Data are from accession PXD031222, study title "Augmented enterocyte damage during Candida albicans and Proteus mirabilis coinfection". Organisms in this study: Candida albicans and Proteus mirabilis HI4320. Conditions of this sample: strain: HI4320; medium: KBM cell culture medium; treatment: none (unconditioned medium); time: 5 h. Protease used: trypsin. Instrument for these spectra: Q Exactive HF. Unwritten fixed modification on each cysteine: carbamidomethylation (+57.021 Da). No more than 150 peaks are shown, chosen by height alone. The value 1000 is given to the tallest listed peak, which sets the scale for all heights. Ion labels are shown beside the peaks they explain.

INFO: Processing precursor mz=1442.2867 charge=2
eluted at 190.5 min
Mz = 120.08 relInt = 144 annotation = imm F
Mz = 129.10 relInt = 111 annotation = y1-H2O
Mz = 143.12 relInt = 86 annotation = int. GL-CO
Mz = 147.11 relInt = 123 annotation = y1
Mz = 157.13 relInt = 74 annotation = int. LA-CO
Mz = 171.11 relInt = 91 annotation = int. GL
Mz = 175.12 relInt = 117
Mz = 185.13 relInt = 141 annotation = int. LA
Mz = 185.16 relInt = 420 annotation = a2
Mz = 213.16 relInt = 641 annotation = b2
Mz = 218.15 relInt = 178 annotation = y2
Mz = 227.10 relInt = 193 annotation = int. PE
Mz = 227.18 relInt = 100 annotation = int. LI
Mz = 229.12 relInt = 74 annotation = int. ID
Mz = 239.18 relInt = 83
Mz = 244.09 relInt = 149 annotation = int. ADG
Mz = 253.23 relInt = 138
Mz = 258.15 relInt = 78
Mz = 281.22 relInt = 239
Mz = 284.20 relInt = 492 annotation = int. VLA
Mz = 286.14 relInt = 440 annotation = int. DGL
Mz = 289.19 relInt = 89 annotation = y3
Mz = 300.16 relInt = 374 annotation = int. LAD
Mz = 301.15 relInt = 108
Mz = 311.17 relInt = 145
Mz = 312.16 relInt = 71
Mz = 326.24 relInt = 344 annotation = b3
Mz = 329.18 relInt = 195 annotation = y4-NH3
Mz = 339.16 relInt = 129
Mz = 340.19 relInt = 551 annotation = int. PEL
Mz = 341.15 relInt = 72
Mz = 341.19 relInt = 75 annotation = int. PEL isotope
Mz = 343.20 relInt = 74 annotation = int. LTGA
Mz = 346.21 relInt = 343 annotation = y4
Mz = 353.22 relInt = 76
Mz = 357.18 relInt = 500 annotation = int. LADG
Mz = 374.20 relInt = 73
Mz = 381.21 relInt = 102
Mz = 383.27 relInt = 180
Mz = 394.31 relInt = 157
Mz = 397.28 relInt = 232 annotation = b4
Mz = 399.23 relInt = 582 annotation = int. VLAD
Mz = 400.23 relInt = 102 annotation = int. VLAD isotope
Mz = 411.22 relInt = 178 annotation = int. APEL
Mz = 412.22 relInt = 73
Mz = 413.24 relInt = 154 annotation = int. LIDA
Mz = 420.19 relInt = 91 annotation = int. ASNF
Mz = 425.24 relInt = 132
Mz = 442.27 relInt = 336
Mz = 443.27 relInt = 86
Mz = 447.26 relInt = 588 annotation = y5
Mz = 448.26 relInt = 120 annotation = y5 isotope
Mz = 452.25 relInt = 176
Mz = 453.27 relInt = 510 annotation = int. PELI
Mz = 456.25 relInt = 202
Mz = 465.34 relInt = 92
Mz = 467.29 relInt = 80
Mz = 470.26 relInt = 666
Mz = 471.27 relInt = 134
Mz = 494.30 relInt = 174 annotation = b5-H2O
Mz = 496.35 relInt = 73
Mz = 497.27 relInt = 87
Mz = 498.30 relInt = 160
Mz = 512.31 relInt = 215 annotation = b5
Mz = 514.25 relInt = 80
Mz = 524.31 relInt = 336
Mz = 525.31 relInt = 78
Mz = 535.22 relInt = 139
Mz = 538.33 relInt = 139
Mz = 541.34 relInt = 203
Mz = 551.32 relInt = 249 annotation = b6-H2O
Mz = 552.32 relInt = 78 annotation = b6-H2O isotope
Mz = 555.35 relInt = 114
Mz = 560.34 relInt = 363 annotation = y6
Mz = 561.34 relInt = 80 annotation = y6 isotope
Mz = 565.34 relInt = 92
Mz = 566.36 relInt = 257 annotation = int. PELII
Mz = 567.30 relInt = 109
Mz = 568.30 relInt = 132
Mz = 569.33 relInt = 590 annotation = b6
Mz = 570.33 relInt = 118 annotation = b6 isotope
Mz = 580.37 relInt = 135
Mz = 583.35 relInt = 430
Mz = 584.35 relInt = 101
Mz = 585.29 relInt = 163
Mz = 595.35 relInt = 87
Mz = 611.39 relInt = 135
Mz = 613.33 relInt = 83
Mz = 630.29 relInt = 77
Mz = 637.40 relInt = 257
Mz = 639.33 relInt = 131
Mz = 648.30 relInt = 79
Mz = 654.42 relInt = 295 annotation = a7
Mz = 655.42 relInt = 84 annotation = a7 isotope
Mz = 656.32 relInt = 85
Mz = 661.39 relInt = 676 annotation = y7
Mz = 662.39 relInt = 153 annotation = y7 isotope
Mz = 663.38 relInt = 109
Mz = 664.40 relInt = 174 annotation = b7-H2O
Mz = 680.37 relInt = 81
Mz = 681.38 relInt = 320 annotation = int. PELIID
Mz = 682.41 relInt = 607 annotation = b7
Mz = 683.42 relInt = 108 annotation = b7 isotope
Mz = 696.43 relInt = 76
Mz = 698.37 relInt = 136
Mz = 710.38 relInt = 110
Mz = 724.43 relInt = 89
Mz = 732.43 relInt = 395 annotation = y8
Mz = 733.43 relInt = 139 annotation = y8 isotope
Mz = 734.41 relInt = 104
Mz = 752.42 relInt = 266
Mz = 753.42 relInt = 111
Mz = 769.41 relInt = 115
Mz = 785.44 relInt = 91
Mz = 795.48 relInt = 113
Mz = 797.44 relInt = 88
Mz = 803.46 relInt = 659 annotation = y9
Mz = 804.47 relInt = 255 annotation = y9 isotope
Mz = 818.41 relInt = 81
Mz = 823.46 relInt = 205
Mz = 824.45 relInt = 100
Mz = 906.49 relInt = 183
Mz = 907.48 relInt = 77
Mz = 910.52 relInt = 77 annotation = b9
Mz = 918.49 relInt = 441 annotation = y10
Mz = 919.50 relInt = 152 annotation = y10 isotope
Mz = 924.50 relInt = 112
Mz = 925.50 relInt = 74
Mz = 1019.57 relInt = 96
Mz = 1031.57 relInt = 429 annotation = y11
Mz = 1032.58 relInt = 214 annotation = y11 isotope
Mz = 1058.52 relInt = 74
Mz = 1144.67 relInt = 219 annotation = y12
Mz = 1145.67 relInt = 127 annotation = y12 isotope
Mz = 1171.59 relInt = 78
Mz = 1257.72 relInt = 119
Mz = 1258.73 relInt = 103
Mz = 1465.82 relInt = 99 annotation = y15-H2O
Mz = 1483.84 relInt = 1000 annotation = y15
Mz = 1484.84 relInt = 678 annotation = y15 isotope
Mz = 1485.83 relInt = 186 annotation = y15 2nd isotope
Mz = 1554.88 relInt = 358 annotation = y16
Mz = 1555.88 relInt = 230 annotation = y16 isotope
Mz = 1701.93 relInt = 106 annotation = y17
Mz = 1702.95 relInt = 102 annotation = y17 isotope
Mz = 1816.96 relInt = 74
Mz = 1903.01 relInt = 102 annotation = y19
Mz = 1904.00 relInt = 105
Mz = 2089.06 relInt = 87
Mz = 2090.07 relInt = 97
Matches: {"LVLADGLIDASNFAPELIIDAATLTGAAK": "99%"}
Mass error: -1.8 ppm | Cleavages seen: 23 of 28 | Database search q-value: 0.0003 | Source protein: Peptidase B (pepB, B4EZU1) | Protein positions: 283-311 | Protein's organism: Proteus mirabilis | Precursor neutral mass: 2882.559 Da | Stretches of unproven order: L1-V2, I8-D9, S11-N12, P15-L17